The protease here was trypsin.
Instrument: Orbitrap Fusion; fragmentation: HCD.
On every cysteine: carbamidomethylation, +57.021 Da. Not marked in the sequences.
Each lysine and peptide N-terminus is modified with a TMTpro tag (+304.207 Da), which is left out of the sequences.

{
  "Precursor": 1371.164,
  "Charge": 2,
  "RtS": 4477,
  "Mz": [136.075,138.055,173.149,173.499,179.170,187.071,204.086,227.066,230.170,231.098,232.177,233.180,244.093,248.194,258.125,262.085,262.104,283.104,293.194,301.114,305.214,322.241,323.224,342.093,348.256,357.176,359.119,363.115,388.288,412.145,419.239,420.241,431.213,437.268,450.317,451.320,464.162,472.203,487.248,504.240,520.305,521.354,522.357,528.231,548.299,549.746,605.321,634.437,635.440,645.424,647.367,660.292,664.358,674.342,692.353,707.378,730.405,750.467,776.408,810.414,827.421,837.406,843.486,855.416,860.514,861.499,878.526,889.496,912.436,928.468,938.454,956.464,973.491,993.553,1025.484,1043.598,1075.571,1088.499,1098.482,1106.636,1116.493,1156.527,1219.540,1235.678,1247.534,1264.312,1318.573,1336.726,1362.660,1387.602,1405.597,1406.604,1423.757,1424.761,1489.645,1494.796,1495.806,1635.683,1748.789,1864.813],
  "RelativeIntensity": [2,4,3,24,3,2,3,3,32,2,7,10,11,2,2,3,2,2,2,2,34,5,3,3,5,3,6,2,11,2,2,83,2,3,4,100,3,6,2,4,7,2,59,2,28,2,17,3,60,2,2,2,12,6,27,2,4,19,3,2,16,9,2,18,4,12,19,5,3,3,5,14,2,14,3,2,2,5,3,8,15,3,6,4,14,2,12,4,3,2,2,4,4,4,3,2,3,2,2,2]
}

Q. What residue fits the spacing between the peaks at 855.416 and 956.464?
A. Observed difference: 101.048. Matching residue: threonine (T). Residue mass: 101.048.

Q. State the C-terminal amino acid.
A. That is lysine (K).

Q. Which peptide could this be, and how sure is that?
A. DQGSYTCMASTELDQDLAK, very strong

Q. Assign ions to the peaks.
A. 451.320 is y1, 420.241 is b1, 635.440 is y3, 522.357 is y2, 305.214 is tag ion, 548.299 is b2, 692.353 is b4, 750.467 is y4, 878.526 is y5, 855.416 is b5, 605.321 is b3, 827.421 is a5, 1116.493 is b7, 956.464 is b6, 993.553 is y6, 1247.534 is b8, 664.358 is a4, 1318.573 is b9, 861.499 is y5-NH3, 244.093 is int(DQ), 837.406 is b5-H2O, 1106.636 is y7, 520.305 is a2, 674.342 is b4-H2O, 472.203 is int(LDQD), 359.119 is int(DQD), 1219.540 is a8, 1088.499 is a7, 938.454 is b6-H2O, 1235.678 is y8, 1424.761 is y10 iso1, 1423.757 is y10, 1336.726 is y9, 860.514 is y5-H2O, 1098.482 is b7-H2O, 262.085 is int(TC), 928.468 is a6, 357.176 is int(LDQ), 1495.806 is y11 iso1, 1025.484 is y15 2+, 1362.660 is precursor-NH3 2+, 464.162 is int(TCMA), 1494.796 is y11, 1635.683 is b12, 231.098 is int(TE), 1387.602 is b10-H2O, 1748.789 is b13, 136.075 is Imm-Y, 363.115 is int(CMA), 1405.597 is b10, 431.213 is int(STEL)

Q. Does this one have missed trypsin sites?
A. No.

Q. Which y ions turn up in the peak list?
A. y1, y2, y3, y4, y5, y6, y7, y8, y9, y10, y11 and y15.

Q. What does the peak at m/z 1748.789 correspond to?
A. The peak at m/z 1748.789 is the ion b13, which here means the first 13 residues (DQGSYTCMASTEL), charge 1+.

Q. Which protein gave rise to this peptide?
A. Neurofascin (Nfasc, P97685), residues 586 to 604.